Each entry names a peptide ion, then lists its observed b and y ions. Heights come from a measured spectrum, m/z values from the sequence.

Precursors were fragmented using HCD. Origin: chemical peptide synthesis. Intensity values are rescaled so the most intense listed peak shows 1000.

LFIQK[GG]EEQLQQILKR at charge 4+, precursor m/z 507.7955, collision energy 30
175.119;250 y1,
261.160;890 b2,
265.195;30 y4++,
303.214;100 y2,
329.224;40 y5++,
374.244;60 b3,
393.253;140 y6++,
416.298;280 y3,
449.795;320 y7++,
502.302;30 b4,
509.626;150 y11+++,
513.825;260 y8++,
529.382;270 y4,
552.313;300 y12+++,
578.346;600 y9++,
590.007;1000 y13+++,
639.030;460 y14+++,
642.867;410 y10++,
657.441;490 y5,
686.367;40 b10++,
763.936;940 y11++,
785.499;380 y6,
827.965;570 y12++,
898.583;100 y7

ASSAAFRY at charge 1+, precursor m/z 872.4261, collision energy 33
159.076;150 b2,
246.108;100 b3,
317.146;610 b4,
338.182;160 y2,
388.183;700 b5,
485.251;190 y3,
535.251;230 b6,
556.288;110 y4,
627.325;120 y5,
691.352;1000 b7,
714.357;160 y6

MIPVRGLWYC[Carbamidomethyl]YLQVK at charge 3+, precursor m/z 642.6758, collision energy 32
147.113;70 y1,
245.132;130 b2,
246.181;80 y2,
374.240;50 y3,
405.713;20 y6++,
487.244;20 y7++,
487.324;70 y4,
650.387;100 y5,
743.387;20 y11++,
792.921;20 y12++,
810.418;150 y6,
841.448;1000 y13++,
897.990;30 y14++,
973.481;60 y7,
1159.560;10 y8

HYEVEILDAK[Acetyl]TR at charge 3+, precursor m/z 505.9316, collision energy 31
175.119;50 y1,
276.167;90 y2,
301.130;140 b2,
316.672;10 y5++,
329.645;10 b5++,
373.214;20 y6++,
430.172;100 b3,
446.272;140 y3,
517.309;390 y4,
529.241;170 b4,
632.336;1000 y5,
658.283;670 b5,
745.420;310 y6,
771.367;400 b6,
858.504;40 y7,
884.451;10 b7,
999.478;20 b8